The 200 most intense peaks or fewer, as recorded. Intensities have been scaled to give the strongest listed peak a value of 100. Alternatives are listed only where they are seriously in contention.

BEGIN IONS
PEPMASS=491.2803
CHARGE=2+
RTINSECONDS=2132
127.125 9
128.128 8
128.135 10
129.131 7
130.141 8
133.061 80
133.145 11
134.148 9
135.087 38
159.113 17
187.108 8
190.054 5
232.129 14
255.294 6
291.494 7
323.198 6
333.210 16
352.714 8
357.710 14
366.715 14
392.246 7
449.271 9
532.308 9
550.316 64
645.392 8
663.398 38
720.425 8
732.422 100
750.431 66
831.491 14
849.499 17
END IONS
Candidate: (tmtpro)-SGTISVN - high, 99%
Elemental formula: C35[13C]7H73N9[15N]2O15; Share of listed intensity explained: 68%; Precursor neutral mass: 980.546 Da
Assignments:
- y2, 232.129
- b1, 392.246
- b2, 449.271
- b3, 550.316
- b4, 663.398
- b5, 750.431
- b6, 849.499
- b3-H2O, 532.308
- b4-H2O, 645.392
- b5-H2O, 732.422
- b6-H2O, 831.491
- internal SV-CO, 159.113
- internal SV, 187.108
- tag reporter, 127.125
- tag reporter, 128.128
- tag reporter, 128.135
- tag reporter, 129.131
- tag reporter, 130.141
- tag reporter, 133.145
- tag reporter, 134.148

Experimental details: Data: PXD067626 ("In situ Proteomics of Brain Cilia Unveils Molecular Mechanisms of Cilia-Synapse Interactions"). The biological source of the sample is Mus musculus. Experimental condition: extract: streptavidin-enriched biotinylated proteins; fraction: fraction 12. Proteins were digested with trypsin. Ions fragmented via HCD.